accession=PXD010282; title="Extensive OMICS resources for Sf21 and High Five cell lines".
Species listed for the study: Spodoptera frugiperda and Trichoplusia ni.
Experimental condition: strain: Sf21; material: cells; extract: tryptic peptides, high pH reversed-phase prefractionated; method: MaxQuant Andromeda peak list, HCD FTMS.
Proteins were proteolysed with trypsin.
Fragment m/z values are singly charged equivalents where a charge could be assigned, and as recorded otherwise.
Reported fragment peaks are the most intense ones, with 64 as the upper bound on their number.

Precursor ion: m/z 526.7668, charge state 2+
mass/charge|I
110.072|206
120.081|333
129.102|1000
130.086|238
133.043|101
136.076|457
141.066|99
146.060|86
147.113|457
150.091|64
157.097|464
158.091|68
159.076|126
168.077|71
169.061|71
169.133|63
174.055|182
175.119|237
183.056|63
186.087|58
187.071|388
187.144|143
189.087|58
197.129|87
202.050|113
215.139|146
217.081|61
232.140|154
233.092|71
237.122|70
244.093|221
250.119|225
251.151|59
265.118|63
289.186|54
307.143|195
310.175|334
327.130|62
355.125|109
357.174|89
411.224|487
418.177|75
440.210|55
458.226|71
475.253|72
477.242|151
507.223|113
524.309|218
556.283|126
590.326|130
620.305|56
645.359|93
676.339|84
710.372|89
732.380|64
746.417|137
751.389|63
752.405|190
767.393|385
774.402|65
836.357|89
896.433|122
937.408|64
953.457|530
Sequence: VGEGGEITYK
Match probability: 99%
Formula: C46H73N11O17 | Error: +0.4 ppm | Explained intensity: 58% | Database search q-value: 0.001 | Residues the ladder does not order: G5-E6
Ions assigned:
* 129.102 = a2+
* 130.086 = y1-NH3+
* 136.076 = immonium Y
* 147.113 = y1+
* 157.097 = b2+
* 159.076 = internal-GE-CO
* 169.061 = internal-GE-H2O
* 187.071 = internal-GE
* 187.144 = internal-IT-CO
* 197.129 = internal-IT-H2O
* 215.139 = internal-IT
* 237.122 = internal-TY-CO
* 244.093 = internal-GEG
* 265.118 = internal-TY
* 310.175 = y2+
* 411.224 = y3+
* 440.210 = y8-NH3++
* 524.309 = y4+
* 710.372 = y6+
* 767.393 = y7+
* 896.433 = y8+
* 953.457 = y9+